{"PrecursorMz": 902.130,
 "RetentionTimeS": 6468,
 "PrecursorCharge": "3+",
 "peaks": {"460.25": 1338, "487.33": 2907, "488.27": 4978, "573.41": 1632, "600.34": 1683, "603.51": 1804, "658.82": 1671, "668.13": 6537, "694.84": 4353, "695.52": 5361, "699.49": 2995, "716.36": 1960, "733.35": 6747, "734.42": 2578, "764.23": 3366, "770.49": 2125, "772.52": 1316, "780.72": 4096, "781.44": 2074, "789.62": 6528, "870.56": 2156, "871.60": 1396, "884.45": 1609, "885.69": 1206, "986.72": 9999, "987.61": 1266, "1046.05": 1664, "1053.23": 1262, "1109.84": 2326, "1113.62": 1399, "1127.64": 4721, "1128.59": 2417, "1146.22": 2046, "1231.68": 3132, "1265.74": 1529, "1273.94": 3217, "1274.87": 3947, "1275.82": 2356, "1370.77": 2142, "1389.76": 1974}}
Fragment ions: 733.35 y6; 603.51 y8 2+ +K[+229.1629]D; 668.13 y9 2+ +E; 789.62 y11 2+ +QD; 1053.23 y16 2+; 1109.84 y17 2+ +L; 487.33 b2 +[+229.1629]-QE; 600.34 b3 +L; 699.49 b4 +V; 770.49 b5 +A; 1127.64 b8 +ELD; 1370.77 b10 +QD; 986.72 b13 2+ +EK[+229.1629]D; 1265.74 b18 2+; 460.25 y4-NH3; 716.36 y6-NH3 or y10-H2O 2+; 734.42 y6 isotope; 1128.59 b8 isotope
Leading candidate: [+229.1629]-QELVAELDQDEK[+229.1629]DQQNTSR
Confidence: firm, 99%
Elemental formula: C106[13C]8H188N30[15N]2O43
Calculated monoisotopic mass: 2703.3717 Da
Intensity explained: 52%
Protein: Mitogen-activated protein kinase kinase kinase 7 (MAP3K7, O43318)
Position in protein: 548-566
Organism: Homo sapiens

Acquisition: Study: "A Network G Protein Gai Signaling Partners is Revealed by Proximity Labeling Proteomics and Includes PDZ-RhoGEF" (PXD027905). The analysed material came from Homo sapiens. Protease: trypsin. Mass spectrometer Orbitrap Fusion, fragmentation CID. Fragment masses are of low resolution, good to about 0.5 m/z.